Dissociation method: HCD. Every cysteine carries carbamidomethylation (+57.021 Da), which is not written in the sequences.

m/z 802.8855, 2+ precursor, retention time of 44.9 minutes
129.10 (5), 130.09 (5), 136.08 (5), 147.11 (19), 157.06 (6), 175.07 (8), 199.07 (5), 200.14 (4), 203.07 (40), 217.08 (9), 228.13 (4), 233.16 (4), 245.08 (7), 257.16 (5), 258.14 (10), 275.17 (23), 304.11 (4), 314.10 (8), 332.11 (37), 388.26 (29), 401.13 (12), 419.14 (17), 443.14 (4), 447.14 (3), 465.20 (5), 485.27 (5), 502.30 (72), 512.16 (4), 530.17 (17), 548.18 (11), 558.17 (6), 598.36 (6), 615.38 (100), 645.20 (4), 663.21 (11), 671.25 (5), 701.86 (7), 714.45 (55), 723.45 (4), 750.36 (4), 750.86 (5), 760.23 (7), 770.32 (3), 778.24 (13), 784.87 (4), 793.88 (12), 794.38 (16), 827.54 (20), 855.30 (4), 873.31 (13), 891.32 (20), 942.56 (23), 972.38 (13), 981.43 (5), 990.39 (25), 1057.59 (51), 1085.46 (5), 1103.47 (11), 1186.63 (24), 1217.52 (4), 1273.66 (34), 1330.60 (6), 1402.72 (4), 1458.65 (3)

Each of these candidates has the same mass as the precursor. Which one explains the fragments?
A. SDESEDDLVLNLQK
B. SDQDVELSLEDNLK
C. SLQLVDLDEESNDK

Candidate A: SDESEDDLVLNLQK. Series b and y, matched ions: 25 for A, 5 for B and 2 for C.

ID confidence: 0.99
Identified fragments: {"y1-NH3": 130.09, "y1": 147.11, "a2": 175.07, "internal ES-H2O": 199.07, "internal LN-CO": 200.14, "b2": 203.07, "internal ES": 217.08, "internal LN": 228.13, "internal DE": 245.08, "y2-H2O": 257.16, "y2-NH3": 258.14, "y2": 275.17, "a3": 304.11, "b3-H2O": 314.10, "b3": 332.11, "y3": 388.26, "b4-H2O": 401.13, "b4": 419.14, "internal SEDD": 447.14, "y4-NH3": 485.27, "y4": 502.30, "b5-H2O": 530.17, "b5": 548.18, "y5-NH3": 598.36, "y5": 615.38, "b6-H2O": 645.20, "b6": 663.21, "y12 2+": 701.86, "y6": 714.45, "y13-NH3 2+": 750.86, "b7-H2O": 760.23, "b7": 778.24, "precursor-H2O 2+": 793.88, "precursor-NH3 2+": 794.38, "y7": 827.54, "b8-H2O": 873.31, "b8": 891.32, "y8": 942.56, "b9-H2O": 972.38, "b9": 990.39, "y9": 1057.59, "b10-H2O": 1085.46, "b10": 1103.47, "y10": 1186.63, "b11": 1217.52, "y11": 1273.66, "b12": 1330.60, "y12": 1402.72, "b13": 1458.65}